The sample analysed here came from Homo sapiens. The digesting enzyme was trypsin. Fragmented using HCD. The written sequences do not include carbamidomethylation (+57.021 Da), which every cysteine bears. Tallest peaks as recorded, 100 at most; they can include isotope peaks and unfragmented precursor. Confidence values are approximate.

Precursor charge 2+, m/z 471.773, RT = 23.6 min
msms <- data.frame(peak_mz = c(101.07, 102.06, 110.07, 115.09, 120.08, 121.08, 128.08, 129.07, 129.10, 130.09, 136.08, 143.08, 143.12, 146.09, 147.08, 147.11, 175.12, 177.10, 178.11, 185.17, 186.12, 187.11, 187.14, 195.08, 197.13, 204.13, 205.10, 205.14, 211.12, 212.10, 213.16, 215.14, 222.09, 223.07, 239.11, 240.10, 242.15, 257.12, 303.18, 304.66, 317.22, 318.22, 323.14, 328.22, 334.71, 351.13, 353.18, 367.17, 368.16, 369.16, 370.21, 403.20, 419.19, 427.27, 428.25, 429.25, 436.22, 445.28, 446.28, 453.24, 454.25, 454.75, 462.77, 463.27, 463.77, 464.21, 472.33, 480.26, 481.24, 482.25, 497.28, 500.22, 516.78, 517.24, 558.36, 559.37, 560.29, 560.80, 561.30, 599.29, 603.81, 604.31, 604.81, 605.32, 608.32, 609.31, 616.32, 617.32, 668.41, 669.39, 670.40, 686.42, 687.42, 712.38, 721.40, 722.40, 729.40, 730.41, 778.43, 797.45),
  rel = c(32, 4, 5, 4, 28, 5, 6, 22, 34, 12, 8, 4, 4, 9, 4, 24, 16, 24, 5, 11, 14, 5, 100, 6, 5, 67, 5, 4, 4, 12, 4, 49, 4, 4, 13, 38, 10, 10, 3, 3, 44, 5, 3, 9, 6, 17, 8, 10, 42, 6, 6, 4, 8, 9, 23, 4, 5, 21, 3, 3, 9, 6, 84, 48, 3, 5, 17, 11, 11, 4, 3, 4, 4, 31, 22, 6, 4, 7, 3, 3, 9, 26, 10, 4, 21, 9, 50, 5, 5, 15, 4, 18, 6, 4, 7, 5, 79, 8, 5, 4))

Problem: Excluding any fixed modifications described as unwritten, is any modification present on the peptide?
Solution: Negative.

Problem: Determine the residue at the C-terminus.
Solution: K (lysine).

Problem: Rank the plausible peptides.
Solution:
1. QQQLQLGK (confidence 0.99)

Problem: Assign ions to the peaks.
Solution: 101.07 a1, 129.10 y1-18, 130.09 y1-17, 147.11 y1, 186.12 y2-18, 187.11 y2-17, 204.13 y2, 205.14 y2 iso1, 239.11 b2-18, 240.10 b2-17, 242.15 int QL, 257.12 b2, 317.22 y3, 318.22 y3 iso1, 367.17 b3-18, 368.16 b3-17, 369.16 b3-17 iso1, 370.21 int QQL, 427.27 y4-18, 428.25 y4-17, 429.25 y4-17 iso1, 445.28 y4, 446.28 y4 iso1, 462.77 p-18^2, 463.27 p-18^2 iso1, 463.77 p-18^2 iso2, 480.26 b4-18, 481.24 b4-17, 558.36 y5, 559.37 y5 iso1, 608.32 b5-18, 669.39 y6-17, 670.40 y6-17 iso1, 686.42 y6, 687.42 y6 iso1, 721.40 b6-18, 722.40 b6-18 iso1, 778.43 b7-18, 797.45 y7-17

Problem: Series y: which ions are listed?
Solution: y1, y2, y3, y4, y5 and y6.